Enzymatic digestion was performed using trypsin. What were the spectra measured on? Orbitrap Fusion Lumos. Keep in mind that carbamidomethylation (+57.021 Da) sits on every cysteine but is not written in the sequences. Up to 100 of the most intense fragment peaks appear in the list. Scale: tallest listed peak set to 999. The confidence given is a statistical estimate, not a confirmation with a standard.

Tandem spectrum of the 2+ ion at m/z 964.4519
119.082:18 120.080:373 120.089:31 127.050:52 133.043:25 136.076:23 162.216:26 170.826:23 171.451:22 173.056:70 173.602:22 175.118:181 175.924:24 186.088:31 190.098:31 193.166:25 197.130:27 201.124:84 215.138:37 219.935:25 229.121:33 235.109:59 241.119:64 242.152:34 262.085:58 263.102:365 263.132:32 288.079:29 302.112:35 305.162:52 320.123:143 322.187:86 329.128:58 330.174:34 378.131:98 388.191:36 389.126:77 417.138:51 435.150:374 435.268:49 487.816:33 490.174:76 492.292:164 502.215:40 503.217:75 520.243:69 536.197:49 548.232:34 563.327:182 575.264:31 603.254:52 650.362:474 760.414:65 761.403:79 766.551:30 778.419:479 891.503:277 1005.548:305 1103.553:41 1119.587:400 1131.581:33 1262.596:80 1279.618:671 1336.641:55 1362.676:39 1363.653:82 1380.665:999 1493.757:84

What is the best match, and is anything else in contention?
{"GDFDITCNNIQSAGLFR": "99%"}

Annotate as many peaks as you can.
y1	175.118
y2	322.187
y3	435.268
y4	492.292
y5	563.327
y6	650.362
y7	778.419
y8	891.503
y9	1005.548
y10	1119.587
y11	1279.618
y12	1380.665
y13	1493.757
b2	173.056
b3	320.123
b4	435.150
b5	548.232
y2-NH3	305.162
y7-H2O	760.414
y11-NH3	1262.596
y12-NH3	1363.653
b3-H2O	302.112
b4-H2O	417.138
int(IT-H2O)	197.130
int(IT)	215.138
int(DF-CO)	235.109
int(IQ)	242.152
int(TC)	262.085
int(DF)	263.102
int(DFD)	378.131
int(CNN)	389.126
immonium F	120.080
immonium C(cam)	133.043